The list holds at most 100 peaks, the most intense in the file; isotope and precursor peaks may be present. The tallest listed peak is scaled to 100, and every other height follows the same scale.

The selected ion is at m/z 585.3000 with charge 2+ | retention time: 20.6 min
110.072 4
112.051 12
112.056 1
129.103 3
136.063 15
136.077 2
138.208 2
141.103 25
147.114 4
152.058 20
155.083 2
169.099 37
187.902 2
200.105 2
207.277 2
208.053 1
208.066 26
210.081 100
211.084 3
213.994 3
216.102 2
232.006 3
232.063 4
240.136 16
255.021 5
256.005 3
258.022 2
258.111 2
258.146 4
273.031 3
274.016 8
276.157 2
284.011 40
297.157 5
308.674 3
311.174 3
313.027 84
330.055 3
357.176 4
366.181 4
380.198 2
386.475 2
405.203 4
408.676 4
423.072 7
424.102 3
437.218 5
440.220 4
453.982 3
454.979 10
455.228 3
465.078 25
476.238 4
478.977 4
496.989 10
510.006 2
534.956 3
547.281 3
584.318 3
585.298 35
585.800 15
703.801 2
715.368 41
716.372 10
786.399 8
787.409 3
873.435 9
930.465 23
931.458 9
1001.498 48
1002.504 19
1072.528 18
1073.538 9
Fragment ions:
129.103: y1-H2O
136.077: Y immonium
141.103: a2
147.114: y1
169.099: b2
240.136: b3
258.146: y2-H2O
276.157: y2
585.298: prec^2
585.800: prec^2 isotope
930.465: y7
1001.498: y8
1002.504: y8 isotope
1072.528: y9
1073.538: y9 isotope
Top candidate: PAASKEYFQ[+0.9840]K
Assignment confidence: 0.98
Formula: C54H80N12O17
Mass error: +7.7 ppm
Backbone bonds with an ion: 5 of 9
Stretches of unproven order: S4-F8

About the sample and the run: Taxon: Homo sapiens. Fragmentation technique: HCD.